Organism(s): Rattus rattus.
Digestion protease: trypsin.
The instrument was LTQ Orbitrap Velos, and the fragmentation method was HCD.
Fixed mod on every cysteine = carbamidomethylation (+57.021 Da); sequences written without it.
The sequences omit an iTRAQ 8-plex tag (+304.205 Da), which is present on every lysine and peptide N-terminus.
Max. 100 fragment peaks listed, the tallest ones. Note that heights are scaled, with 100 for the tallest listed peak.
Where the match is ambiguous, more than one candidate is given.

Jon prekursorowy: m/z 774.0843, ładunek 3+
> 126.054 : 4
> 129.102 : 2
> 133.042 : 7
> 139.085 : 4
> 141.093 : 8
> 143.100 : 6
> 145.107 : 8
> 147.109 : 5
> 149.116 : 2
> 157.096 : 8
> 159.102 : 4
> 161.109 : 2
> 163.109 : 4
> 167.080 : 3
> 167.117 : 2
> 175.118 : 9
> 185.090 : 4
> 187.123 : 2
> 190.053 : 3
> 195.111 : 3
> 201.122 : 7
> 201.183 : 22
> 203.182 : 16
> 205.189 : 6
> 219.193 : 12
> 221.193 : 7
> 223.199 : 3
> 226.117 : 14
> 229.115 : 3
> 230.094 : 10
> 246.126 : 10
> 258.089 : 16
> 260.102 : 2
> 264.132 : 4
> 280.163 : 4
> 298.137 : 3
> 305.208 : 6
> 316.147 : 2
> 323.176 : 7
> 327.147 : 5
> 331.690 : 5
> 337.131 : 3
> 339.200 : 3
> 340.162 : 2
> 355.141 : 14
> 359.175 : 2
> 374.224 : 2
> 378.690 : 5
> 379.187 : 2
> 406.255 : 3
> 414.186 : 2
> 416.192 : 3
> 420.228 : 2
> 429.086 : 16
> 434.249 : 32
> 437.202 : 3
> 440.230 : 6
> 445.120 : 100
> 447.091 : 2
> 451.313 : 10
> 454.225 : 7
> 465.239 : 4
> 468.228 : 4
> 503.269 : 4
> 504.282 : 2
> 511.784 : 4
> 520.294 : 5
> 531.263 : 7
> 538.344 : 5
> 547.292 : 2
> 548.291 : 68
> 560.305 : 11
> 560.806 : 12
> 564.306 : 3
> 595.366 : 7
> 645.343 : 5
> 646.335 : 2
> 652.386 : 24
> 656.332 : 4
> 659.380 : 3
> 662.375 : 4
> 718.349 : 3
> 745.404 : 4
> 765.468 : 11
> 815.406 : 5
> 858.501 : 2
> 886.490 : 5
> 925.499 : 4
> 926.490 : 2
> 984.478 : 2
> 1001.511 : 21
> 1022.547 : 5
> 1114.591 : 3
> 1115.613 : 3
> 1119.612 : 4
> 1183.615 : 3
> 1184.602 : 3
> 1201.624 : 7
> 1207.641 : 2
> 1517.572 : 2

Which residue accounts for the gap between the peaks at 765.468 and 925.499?
A difference of 160.031 is observed; it matches cysteine (C) with carbamidomethylation, residue mass 160.031.

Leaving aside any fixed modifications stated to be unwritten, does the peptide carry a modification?
No reportable modification.

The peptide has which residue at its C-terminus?
K, that is, lysine.

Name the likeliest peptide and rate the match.
#1 ENPQLDISPPCLGGSK [near certain, 99%]

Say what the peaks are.
548.291 -> b2, 434.249 -> b1, 652.386 -> y4, 1001.511 -> b6, 355.141 -> PPC internal, 560.806 -> y8^2 13C, 560.305 -> y8^2, 765.468 -> y5, 451.313 -> y1, 595.366 -> y3, 454.225 -> PQLD internal, 133.042 -> immonium C(cam), 531.263 -> b2-NH3, 1201.624 -> b8, 305.208 -> cleaved tag, 1022.547 -> y7, 538.344 -> y2, 520.294 -> a2, 645.343 -> b3, 886.490 -> b5, 1119.612 -> y8, 503.269 -> y7-NH3^2, 925.499 -> y6, 468.228 -> PPCL internal, 1183.615 -> b8-H2O, 406.255 -> a1, 1115.613 -> b7 13C, 1114.591 -> b7, 339.200 -> PQL internal, 1184.602 -> b8-NH3, 298.137 -> DIS-H2O internal, 984.478 -> b6-NH3, 316.147 -> DIS internal, 858.501 -> a5, 340.162 -> NPQ internal, 926.490 -> y6 13C

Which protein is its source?
BolA-like protein 1 (Bola1, A0A8I6AAH7, Rattus norvegicus), residues 116 to 131.